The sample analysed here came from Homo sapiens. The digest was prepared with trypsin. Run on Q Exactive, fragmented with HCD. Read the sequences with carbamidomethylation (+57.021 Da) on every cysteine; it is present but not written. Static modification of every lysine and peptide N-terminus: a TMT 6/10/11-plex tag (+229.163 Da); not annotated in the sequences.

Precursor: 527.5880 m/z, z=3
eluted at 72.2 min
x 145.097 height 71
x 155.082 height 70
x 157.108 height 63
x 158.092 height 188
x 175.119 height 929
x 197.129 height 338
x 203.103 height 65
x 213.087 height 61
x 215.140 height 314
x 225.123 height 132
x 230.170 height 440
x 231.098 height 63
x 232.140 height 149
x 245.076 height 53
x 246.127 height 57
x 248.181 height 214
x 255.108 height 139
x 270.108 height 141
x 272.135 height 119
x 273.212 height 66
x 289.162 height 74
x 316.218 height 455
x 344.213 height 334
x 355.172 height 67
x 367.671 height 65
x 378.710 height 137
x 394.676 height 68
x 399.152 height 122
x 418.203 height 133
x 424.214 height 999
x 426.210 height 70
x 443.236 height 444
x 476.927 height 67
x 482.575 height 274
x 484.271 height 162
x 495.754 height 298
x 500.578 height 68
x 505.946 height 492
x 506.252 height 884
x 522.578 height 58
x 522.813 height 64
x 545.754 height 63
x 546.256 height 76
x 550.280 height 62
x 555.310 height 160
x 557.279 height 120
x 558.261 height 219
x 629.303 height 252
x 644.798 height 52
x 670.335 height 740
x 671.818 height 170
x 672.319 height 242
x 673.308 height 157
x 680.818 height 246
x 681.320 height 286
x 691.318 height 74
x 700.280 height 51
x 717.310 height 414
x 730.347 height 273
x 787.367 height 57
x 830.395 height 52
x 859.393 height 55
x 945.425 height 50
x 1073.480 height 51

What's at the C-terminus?
Arginine [R].

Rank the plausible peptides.
1. NM[Oxidation]GADLCRQDR [0.99]

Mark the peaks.
y(1)-H2O = 157.108, y(1)-NH3 = 158.092, y(1) = 175.119, intact tag = 230.170, y(2)-H2O = 272.135, a(1) = 316.218, b(1) = 344.213, y(5)^2 = 367.671, y(3) = 418.203, y(6)^2 = 424.214, b(3)-CH4SO = 484.271, precursor-CH4SO^3 = 506.252, y(9)^2 = 545.754, y(9)^2 isotope = 546.256, b(4)-CH4SO = 555.310, y(4)-NH3 = 557.279, b(5)-CH4SO = 670.335, b(5)-NH3 = 717.310, b(6)-NH3 = 830.395, y(7)-NH3 = 945.425, y(9)-NH3 = 1073.480